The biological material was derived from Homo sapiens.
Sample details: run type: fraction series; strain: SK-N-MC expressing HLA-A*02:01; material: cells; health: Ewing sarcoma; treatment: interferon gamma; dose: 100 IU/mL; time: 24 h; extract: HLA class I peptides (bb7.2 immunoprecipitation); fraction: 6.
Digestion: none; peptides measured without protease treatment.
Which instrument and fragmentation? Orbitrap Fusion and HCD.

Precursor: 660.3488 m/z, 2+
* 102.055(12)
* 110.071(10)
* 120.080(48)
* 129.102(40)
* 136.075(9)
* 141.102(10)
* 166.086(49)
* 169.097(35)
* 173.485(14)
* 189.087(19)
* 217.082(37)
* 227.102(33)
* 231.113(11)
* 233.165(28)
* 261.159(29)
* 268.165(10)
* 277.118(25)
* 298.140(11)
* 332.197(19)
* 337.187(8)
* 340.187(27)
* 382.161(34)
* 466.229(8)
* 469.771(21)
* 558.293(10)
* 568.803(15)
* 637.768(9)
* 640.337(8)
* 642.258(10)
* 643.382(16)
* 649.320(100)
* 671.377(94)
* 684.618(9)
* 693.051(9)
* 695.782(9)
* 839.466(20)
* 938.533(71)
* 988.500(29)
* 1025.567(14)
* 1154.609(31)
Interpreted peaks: y1 at 166.09 | y3 at 382.16 | y6 at 649.32 | y9 at 988.50 | b2 at 261.16 | b3 at 332.20 | b5 at 558.29 | b6 at 671.38 | b8 at 839.47 | b9 at 938.53 | b10 at 1025.57 | b11 at 1154.61 | y2-H2O at 277.12 | a2 at 233.17 | a6 at 643.38 | internal-AP-CO at 141.10 | internal-AP at 169.10 | internal-SE-CO at 189.09 | internal-SE at 217.08 | internal-PE at 227.10 | internal-PAV at 268.17 | internal-APE at 298.14 | internal-PEL at 340.19 | immonium E at 102.06 | immonium F at 120.08
Plausible peptides:
- FLAPELPAVSEF - 99%
Elemental formula: C64H94N12O18
Calculated monoisotopic mass: 1318.6809 Da
Precursor error: +1.6 ppm
Explained intensity: 81%
Bonds covered: 8 of 11
Species: Homo sapiens
Precursor neutral mass: 1318.683 Da
Order not fixed by the main ion series: F1-L2, P4-E5, P7-A8